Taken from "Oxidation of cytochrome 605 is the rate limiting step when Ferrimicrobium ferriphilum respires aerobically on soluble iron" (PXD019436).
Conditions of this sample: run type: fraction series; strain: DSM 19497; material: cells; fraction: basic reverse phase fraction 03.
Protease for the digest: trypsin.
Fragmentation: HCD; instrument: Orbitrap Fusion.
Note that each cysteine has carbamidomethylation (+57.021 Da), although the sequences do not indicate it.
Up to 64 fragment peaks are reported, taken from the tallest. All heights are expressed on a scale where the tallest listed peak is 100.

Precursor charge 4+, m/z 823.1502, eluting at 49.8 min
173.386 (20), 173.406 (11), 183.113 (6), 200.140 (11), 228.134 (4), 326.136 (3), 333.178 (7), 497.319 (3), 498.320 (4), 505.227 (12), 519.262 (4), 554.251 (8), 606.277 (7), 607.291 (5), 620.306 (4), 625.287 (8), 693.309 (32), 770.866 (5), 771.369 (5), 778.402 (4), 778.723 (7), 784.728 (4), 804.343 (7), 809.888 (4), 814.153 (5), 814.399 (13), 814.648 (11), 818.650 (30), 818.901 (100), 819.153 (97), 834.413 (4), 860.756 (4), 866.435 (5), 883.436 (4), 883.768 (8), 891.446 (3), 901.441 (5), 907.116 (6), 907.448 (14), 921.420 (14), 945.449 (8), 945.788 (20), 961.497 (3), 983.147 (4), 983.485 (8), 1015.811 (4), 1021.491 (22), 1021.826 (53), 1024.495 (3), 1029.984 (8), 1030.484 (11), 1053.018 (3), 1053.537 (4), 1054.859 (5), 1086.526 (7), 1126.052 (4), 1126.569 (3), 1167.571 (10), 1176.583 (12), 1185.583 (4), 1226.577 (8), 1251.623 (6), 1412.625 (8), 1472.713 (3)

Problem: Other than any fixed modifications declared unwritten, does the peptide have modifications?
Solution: No, none to report.

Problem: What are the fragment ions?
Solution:
333.18 y3
505.23 y5
606.28 y6
693.31 y7
921.42 y9
1412.63 y14
770.87 y15++
1029.98 y19++
1086.53 y20++
834.41 y23+++
883.44 y24+++
907.12 y25+++
945.45 y26+++
983.15 y27+++
1021.49 y28+++
228.13 b2
818.90 b14++
866.44 b23+++
804.34 y8-H2O
326.14 b3-NH3
554.25 b5-NH3
625.29 b6-NH3
771.37 b7-H2O
1472.71 b13-NH3
809.89 b14-H2O++
1126.05 b20-NH3++
1176.58 b21-NH3++
200.14 a2
818.65 parent-H2O++++
883.77 y24+++ M+1
907.45 y25+++ M+1
945.79 y26+++ M+1
983.49 y27+++ M+1
1021.83 y28+++ M+1
1030.48 y19++ M+1

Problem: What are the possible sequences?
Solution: QVDLDAFSNKIEEFLKGEGFTVESTGDADK [99%]

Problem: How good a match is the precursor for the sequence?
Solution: Referenced to the computed m/z of 823.1491, the error is +1.3 ppm.

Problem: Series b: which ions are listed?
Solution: b2, b14 and b23.